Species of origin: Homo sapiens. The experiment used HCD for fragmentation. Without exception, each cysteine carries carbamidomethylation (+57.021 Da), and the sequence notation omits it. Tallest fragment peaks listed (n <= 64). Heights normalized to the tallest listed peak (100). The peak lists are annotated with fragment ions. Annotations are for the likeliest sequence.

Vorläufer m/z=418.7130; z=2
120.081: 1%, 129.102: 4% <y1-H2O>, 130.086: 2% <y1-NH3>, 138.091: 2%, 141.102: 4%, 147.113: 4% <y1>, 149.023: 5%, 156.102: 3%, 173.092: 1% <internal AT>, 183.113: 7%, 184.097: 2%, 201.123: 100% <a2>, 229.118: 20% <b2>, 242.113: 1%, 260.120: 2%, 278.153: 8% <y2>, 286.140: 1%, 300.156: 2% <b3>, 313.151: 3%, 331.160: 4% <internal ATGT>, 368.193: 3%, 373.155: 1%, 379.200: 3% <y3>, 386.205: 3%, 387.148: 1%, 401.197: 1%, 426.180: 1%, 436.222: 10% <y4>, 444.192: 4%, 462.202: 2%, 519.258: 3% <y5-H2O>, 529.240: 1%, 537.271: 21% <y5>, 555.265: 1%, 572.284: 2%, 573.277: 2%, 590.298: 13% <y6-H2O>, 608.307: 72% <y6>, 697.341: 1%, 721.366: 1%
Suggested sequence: DLATGTMK
Assignment confidence: 99%
PTMs: none
Explained intensity: 83%
Protein match: Hemopexin (HPX, P02790)
Protein positions: 171-178
Precursor neutral mass: 835.411 Da
Order not shown by the fragments: D1-L2